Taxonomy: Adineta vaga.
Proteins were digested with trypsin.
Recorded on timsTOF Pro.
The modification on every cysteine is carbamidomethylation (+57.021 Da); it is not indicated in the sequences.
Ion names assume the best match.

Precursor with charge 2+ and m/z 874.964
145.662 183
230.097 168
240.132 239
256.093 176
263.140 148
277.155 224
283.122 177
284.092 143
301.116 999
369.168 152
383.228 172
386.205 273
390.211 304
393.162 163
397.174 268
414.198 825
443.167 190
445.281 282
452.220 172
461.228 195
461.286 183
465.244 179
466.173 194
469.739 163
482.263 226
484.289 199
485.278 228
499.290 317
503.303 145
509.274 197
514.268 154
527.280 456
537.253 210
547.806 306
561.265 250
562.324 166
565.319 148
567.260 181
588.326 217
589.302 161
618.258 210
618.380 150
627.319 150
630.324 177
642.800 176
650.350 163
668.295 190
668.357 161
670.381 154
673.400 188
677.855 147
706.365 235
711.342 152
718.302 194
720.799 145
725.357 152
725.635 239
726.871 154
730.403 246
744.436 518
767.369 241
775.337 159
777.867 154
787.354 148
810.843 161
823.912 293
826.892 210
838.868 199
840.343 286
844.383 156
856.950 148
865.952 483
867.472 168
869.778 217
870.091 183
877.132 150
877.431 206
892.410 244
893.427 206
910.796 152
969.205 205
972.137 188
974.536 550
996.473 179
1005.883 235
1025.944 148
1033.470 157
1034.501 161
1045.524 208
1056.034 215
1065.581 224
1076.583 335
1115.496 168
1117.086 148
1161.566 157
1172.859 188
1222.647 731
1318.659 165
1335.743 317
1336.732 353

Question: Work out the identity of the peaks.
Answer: b3-NH3 (284.09); b3 (301.12); a4 (386.21); y3 (390.21); b4-NH3 (397.17); b4 (414.20); y4-H2O (485.28); a5 (499.29); y4 (503.30); b5-H2O (509.27); b5 (527.28); y11²⁺ (668.36); y6 (744.44); prec-H2O²⁺ (865.95); y8 (974.54); y10 (1222.65); y11 (1335.74)

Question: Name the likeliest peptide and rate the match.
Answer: GNEIIFTTEQLLQSR [high, 99%]

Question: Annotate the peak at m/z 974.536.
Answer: The ion y8 accounts for m/z 974.536: the last 8 residues (TEQLLQSR), charge 1+.